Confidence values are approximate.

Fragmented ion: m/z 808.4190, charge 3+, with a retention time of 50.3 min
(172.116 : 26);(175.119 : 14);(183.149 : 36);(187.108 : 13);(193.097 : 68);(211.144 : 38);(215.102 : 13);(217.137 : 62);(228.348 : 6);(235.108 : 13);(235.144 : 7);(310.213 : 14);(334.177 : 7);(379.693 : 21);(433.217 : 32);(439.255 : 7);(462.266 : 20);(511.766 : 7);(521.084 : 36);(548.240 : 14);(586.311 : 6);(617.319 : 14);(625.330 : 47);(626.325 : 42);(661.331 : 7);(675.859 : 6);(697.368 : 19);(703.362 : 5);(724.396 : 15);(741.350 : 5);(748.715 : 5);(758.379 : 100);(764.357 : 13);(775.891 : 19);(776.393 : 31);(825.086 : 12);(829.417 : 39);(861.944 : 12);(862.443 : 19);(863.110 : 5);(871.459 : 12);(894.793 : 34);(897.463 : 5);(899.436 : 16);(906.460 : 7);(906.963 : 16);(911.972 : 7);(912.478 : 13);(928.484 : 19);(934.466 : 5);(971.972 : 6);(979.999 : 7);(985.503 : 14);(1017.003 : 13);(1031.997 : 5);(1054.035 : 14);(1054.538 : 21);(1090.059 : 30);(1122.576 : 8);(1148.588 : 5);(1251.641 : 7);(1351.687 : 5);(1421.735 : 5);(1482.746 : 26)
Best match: MIPLVYSHPEVTQVAPLDGSGGR [good]
Precursor error: +1.5 ppm
Matched intensity: 34%
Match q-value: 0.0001
Precursor neutral mass: 2422.235 Da
Assigned peaks: 175.119 -> y1; 217.137 -> a2; 310.213 -> int. PLV; 379.693 -> y8^2; 433.217 -> y5; 548.240 -> y6; 661.331 -> y7; 697.368 -> int. PLVYSH; 741.350 -> y8-NH3; 758.379 -> y8; 829.417 -> y9; 928.484 -> y10; 1090.059 -> y21^2; 1482.746 -> y15

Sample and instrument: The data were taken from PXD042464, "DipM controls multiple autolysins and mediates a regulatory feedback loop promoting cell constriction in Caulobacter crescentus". Source organism: Caulobacter vibrioides. Recorded for this sample: strain: NA1000 derivative; material: cells; extract: anti-FLAG co-immunoprecipitation after formaldehyde crosslinking. Proteins were subjected to digestion with trypsin. These are HCD spectra acquired on Q Exactive Plus.